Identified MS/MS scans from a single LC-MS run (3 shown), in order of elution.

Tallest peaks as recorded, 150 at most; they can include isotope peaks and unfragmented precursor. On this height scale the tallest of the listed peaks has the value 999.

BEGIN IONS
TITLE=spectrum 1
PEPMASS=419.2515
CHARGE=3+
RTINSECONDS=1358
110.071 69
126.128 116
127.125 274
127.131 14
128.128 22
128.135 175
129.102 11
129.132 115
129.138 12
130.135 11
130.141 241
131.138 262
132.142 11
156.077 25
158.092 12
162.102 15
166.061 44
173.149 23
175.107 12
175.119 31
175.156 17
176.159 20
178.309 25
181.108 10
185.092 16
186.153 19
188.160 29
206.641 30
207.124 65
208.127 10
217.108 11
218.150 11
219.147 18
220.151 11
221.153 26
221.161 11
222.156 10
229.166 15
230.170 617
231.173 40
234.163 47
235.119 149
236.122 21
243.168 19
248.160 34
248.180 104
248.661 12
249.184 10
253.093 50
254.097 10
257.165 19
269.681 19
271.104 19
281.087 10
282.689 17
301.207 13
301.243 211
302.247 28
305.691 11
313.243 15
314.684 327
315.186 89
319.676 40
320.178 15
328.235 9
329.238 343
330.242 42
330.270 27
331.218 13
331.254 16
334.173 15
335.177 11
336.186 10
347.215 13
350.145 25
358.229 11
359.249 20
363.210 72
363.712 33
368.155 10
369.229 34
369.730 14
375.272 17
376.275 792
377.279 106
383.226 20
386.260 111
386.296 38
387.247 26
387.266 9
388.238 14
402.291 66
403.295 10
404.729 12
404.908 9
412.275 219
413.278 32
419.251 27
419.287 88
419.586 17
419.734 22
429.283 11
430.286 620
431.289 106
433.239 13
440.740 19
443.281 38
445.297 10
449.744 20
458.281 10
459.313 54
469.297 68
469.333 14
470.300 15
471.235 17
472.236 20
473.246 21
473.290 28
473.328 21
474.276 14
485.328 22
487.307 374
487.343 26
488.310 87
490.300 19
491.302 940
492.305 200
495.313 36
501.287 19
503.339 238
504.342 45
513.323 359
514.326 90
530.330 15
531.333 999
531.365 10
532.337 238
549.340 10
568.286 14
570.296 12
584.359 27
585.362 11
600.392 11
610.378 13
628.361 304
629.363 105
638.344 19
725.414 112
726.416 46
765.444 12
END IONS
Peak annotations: 110.07 is imm H; 126.13 is reporter; 127.13 is reporter; 127.13 is reporter; 128.13 is reporter; 128.14 is reporter; 129.13 is reporter; 129.14 is reporter; 130.14 is reporter; 130.14 is reporter; 131.14 is reporter; 132.14 is reporter iso1; 207.12 is internal PH-CO; 208.13 is internal PH-CO iso1; 230.17 is whole tag; 231.17 is whole tag iso1; 235.12 is internal PH; 236.12 is internal PH iso1; 253.09 is internal HD; 254.10 is internal HD iso1; 301.24 is a1; 302.25 is a1 iso1; 314.68 is y3(2+); 315.19 is y3(2+) iso1; 329.24 is b1; 330.24 is b1 iso1; 350.15 is internal PHD; 359.25 is y1-NH3; 363.21 is y4(2+); 363.71 is y4(2+) iso1; 376.28 is y1; 377.28 is y1 iso1; 383.23 is b5(2+); 402.29 is a2; 403.30 is a2 iso1; 404.73 is y5-H2O(2+); 412.28 is b2-H2O; 413.28 is b2-H2O iso1; 419.25 is precursor(3+); 419.59 is precursor(3+) iso1; 430.29 is b2; 431.29 is b2 iso1; 440.74 is b6(2+); 473.29 is y2-H2O; 474.28 is y2-NH3; 491.30 is y2; 492.31 is y2 iso1; 503.34 is a3; 504.34 is a3 iso1; 513.32 is b3-H2O; 514.33 is b3-H2O iso1; 531.33 is b3; 532.34 is b3 iso1; 610.38 is b4-H2O; 628.36 is y3; 629.36 is y3 iso1; 725.41 is y4; 726.42 is y4 iso1; 765.44 is b5
Peptide: [+229.1629]-VTTPHDK[+229.1629]
Estimated confidence: 99%
Mass error: -0.9 ppm | Taxon: Mus musculus | Observed mass: 1254.733 Da

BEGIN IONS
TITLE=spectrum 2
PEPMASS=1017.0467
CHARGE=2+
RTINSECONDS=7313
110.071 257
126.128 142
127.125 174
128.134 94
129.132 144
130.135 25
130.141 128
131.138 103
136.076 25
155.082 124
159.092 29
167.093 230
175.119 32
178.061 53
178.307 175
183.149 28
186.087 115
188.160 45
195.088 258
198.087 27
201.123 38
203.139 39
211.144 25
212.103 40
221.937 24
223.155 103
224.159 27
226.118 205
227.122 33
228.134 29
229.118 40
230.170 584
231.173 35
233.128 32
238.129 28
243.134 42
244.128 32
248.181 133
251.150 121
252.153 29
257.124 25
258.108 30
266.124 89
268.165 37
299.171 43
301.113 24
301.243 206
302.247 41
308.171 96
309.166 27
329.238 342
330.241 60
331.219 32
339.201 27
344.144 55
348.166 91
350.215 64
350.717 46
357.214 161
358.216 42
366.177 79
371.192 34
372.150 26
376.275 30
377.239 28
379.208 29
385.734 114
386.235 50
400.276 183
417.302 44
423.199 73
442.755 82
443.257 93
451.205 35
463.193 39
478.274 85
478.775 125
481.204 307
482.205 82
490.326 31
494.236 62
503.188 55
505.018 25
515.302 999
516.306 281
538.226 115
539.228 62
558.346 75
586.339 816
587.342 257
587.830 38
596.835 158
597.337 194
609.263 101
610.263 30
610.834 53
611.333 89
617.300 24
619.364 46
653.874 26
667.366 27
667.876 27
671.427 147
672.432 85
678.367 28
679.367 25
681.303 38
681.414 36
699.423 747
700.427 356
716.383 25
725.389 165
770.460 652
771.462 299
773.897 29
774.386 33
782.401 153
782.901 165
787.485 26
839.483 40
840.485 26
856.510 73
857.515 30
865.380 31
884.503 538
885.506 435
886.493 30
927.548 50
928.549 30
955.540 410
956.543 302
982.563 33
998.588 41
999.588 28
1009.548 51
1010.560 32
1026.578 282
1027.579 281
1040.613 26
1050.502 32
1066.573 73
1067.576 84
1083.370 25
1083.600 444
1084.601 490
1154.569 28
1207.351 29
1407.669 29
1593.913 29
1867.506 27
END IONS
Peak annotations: 110.07 is imm H; 126.13 is reporter; 127.13 is reporter; 128.13 is reporter; 129.13 is reporter; 130.14 is reporter; 130.14 is reporter; 131.14 is reporter; 155.08 is internal PG; 167.09 is internal GH-CO; 183.15 is internal LP-CO; 186.09 is internal AN; 195.09 is internal GH; 201.12 is internal LD-CO; 203.14 is y2; 211.14 is internal LP; 223.16 is internal HL-CO; 224.16 is internal HL-CO iso1; 226.12 is internal PGA; 227.12 is internal PGA iso1; 229.12 is internal LD; 230.17 is whole tag; 231.17 is whole tag iso1; 251.15 is internal HL; 252.15 is internal HL iso1; 257.12 is internal ANA; 258.11 is internal ADA; 266.12 is internal AGH; 268.17 is internal LPG; 299.17 is internal LAN; 301.24 is a1; 302.25 is a1 iso1; 308.17 is internal GHL; 329.24 is b1; 330.24 is b1 iso1; 339.20 is y4-H2O; 344.14 is internal LDD; 357.21 is y4; 358.22 is y4 iso1; 366.18 is internal HLD; 371.19 is internal ADAL; 379.21 is internal AGHL; 400.28 is b2; 423.20 is internal GHLD; 481.20 is internal HLDD; 482.21 is internal HLDD iso1; 515.30 is b3; 516.31 is b3 iso1; 558.35 is a4; 586.34 is b4; 587.34 is b4 iso1; 610.83 is b11(2+); 671.43 is a5; 672.43 is a5 iso1; 681.41 is b5-H2O; 699.42 is b5; 700.43 is b5 iso1; 770.46 is b6; 771.46 is b6 iso1; 782.40 is b14(2+); 782.90 is b14(2+) iso1; 856.51 is a7; 857.52 is a7 iso1; 884.50 is b7; 885.51 is b7 iso1; 927.55 is a8; 928.55 is a8 iso1; 955.54 is b8; 956.54 is b8 iso1; 998.59 is a9; 999.59 is a9 iso1; 1009.55 is b9-NH3; 1010.56 is b9-NH3 iso1; 1026.58 is b9; 1027.58 is b9 iso1; 1066.57 is b10-NH3; 1067.58 is b10-NH3 iso1; 1083.60 is b10; 1084.60 is b10 iso1
Peptide: [+229.1629]-VADALANAAGHLDDLPGAL
Estimated confidence: 99%
Mass error: -0.2 ppm | Observed mass: 2032.079 Da

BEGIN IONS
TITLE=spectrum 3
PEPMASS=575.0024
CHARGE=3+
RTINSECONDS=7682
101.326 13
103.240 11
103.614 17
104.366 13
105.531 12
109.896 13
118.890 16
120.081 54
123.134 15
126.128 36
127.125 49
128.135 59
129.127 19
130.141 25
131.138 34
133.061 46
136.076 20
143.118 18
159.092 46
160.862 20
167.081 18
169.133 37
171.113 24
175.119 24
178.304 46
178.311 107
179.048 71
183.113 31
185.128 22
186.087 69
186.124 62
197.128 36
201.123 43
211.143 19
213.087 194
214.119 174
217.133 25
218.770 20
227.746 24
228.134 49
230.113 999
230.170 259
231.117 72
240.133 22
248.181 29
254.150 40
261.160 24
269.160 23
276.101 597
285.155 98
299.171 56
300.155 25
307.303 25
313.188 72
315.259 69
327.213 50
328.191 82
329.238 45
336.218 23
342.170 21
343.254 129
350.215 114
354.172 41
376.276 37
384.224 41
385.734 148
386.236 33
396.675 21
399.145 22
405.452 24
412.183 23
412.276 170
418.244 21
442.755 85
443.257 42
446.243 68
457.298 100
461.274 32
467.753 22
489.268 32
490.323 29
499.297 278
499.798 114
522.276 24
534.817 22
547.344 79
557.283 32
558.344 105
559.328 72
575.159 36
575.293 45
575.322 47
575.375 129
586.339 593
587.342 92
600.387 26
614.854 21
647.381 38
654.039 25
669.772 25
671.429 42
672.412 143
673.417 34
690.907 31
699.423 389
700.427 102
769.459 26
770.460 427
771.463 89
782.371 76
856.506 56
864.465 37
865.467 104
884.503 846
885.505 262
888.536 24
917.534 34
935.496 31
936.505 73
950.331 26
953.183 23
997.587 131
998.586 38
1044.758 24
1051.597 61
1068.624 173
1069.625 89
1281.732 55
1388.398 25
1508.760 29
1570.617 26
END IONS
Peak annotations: 126.13 is reporter; 127.13 is reporter; 128.14 is reporter; 129.13 is reporter; 130.14 is reporter; 131.14 is reporter; 133.06 is y1; 143.12 is internal AV-CO; 171.11 is internal AV; 185.13 is internal IA; 186.09 is internal AN; 186.12 is internal VN-CO; 211.14 is internal IP; 213.09 is y2-NH3; 214.12 is internal VN; 228.13 is internal NL; 230.11 is y2; 230.17 is whole tag; 231.12 is y2 iso1; 285.16 is internal AVN; 299.17 is internal IAN; 313.19 is internal VNV; 315.26 is a1; 343.25 is b1; 384.22 is internal AVNV; 457.30 is b2; 558.34 is a3; 586.34 is b3; 587.34 is b3 iso1; 671.43 is a4; 699.42 is b4; 700.43 is b4 iso1; 770.46 is b5; 771.46 is b5 iso1; 856.51 is a6; 884.50 is b6; 885.51 is b6 iso1; 997.59 is b7; 998.59 is b7 iso1; 1051.60 is b8-NH3; 1068.62 is b8; 1069.63 is b8 iso1; 1281.73 is b10
Peptide: [+229.1629]-LNEIANLAVNVIPN
Estimated confidence: 99%
Mass error: -1.5 ppm | Taxon: Mus musculus | Observed mass: 1721.985 Da

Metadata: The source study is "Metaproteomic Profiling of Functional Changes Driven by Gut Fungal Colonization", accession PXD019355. The analysed material came from Mus musculus. Experimental condition: material: jejunal tissue. The protease used was trypsin. The spectra come from Orbitrap Fusion Lumos, and fragmentation was by HCD.